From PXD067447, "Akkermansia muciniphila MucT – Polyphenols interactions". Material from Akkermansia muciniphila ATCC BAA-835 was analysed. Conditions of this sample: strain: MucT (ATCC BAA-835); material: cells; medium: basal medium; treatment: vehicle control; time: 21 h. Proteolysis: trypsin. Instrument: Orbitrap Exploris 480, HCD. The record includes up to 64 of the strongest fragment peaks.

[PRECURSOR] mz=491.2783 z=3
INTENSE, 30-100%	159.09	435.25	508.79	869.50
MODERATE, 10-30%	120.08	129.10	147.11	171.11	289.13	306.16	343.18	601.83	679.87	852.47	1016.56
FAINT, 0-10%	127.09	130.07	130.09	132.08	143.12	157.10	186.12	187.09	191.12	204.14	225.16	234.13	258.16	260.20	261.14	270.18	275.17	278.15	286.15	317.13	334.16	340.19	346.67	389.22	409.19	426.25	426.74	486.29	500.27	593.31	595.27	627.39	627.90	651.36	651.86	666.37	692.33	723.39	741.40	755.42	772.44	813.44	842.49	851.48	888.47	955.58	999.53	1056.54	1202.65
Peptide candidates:
  LGVWFPNRINAGK | very high
PTMs: none | Calculated monoisotopic mass: 1470.8096 Da | Precursor mass error: +2.4 ppm | Matched intensity: 82% | Bonds covered: 10 of 12 | Protein match: Peptidase M16 domain protein (Amuc_0576, B2UPD6) | Protein positions: 1389-1401 | Protein's organism: Akkermansia muciniphila | Residues whose order the peaks leave open: N7-I9
Peaks accounted for:
- 147.11: y1
- 204.14: y2
- 275.17: y3
- 389.22: y4
- 772.44: y7
- 869.50: y8
- 435.25: y8 2+
- 1016.56: y9
- 508.79: y9 2+
- 1202.65: y10
- 601.83: y10 2+
- 651.36: y11 2+
- 679.87: y12 2+
- 171.11: b2
- 270.18: b3
- 129.10: y1-H2O
- 130.09: y1-NH3
- 186.12: y2-H2O
- 755.42: y7-NH3
- 852.47: y8-NH3
- 426.74: y8-NH3 2+
- 999.53: y9-NH3
- 500.27: y9-NH3 2+
- 593.31: y10-NH3 2+
- 143.12: a2
- 157.10: int GV
- 258.16: int VW-CO
- 286.15: int VW
- 306.16: int WF-CO
- 334.16: int WF
- 343.18: int GVW
- 666.37: int PNRINA
- 120.08: immonium F
- 159.09: immonium W
- 651.86: y11 2+ isotope